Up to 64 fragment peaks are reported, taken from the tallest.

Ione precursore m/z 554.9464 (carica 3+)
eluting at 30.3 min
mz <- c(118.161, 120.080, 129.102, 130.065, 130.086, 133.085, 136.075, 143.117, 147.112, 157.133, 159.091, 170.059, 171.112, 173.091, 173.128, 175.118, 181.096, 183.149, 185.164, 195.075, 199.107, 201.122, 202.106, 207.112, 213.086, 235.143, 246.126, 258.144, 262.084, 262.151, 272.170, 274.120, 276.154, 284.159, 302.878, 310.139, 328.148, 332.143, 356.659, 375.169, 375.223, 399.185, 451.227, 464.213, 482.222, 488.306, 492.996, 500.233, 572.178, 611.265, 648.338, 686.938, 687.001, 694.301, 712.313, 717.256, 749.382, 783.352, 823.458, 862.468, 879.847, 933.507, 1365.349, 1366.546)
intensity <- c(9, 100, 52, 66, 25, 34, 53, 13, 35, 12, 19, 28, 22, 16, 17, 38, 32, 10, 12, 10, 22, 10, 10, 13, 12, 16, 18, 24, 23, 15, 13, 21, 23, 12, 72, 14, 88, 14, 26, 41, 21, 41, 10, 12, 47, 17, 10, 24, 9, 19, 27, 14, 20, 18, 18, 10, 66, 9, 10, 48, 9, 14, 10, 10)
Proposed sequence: (ac)-VGEATETALTC(cam)LVEK, 85%
Formula: C70H119N17O27S | Share of listed intensity explained: 52% | Bond coverage: 12 of 14 | Order not fixed by the main ion series: V1-G2, E6-T7
Annotated peaks:
  129.10 y1-H2O
  130.09 y1-NH3
  147.11 y1
  171.11 a2
  173.09 internal AT
  181.10 b2-H2O
  199.11 b2
  246.13 internal C(cam)L-CO
  258.14 y2-H2O
  262.08 internal TC(cam)
  274.12 internal C(cam)L
  276.15 y2
  310.14 b3-H2O
  328.15 b3
  332.14 internal TET
  375.17 internal LTC(cam)
  375.22 y3
  399.19 b4
  482.22 b5-H2O
  488.31 y4
  500.23 b5
  611.27 b6-H2O
  648.34 y5
  712.31 b7-H2O
  749.38 y6
  783.35 b8-H2O
  862.47 y7
  933.51 y8

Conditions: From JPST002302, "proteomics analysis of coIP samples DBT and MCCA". Species sampled: Mus musculus. Sample conditions: genotype: wild type; treatment: anti-MCCA antibody pull-down. The protease here was trypsin. The instrument was Q Exactive, and the fragmentation method was HCD.